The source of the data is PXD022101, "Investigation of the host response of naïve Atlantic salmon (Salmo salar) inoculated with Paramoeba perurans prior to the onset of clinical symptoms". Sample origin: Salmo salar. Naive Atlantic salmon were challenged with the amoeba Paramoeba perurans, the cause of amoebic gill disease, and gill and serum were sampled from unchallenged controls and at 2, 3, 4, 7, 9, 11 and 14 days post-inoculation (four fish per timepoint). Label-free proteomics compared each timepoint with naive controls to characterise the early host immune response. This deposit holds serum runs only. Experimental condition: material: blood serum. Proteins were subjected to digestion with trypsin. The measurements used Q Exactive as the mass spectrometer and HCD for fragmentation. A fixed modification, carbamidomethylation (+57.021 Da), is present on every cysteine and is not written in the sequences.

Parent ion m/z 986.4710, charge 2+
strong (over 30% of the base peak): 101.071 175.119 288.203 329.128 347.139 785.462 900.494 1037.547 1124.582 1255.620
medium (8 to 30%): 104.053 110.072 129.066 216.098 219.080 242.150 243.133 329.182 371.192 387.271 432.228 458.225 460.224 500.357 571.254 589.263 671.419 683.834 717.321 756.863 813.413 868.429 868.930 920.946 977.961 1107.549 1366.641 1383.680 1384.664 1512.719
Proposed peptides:
1. MSQLEQMSHDNGNLVLR (prob. 99%)
Modifications: none
Elemental formula: C80H134N26O28S2
Calculated mass: 1970.9302 Da
Intensity explained: 98%
Bond coverage: 15 of 16
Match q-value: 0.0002
Protein match: Leucine-rich repeat-containing protein DDB_G0290503 isoform X1 (LOC106569441, A0ABM3CUI0)
Organism: Salmo salar
Residues the ladder does not order: G12-N13
Fragment annotation: 101.071 [imm. Q], 1124.582 [y_10], 785.462 [y_7], 175.119 [y_1], 347.139 [b_3], 329.128 [b_3-H2O], 900.494 [y_8], 1037.547 [y_9], 1255.620 [y_11], 288.203 [y_2], 460.224 [b_4], 1512.719 [y_13], 216.098 [SQ internal], 1383.680 [y_12], 977.961 [precursor-NH3++], 671.419 [y_6], 683.834 [y_12-NH3++], 371.192 [QLE internal], 387.271 [y_3], 589.263 [b_5], 104.053 [imm. M], 500.357 [y_4], 243.133 [LE internal], 813.413 [y_14++], 868.930 [y_15-NH3++], 717.321 [b_6], 920.946 [y_16++], 329.182 [SQL internal], 1366.641 [y_12-NH3], 458.225 [SQLE internal], 110.072 [imm. H], 756.863 [y_13++], 432.228 [a_4], 219.080 [b_2], 1107.549 [y_10-NH3], 242.150 [QL internal], 571.254 [b_5-H2O], 868.429 [y_15-H2O++]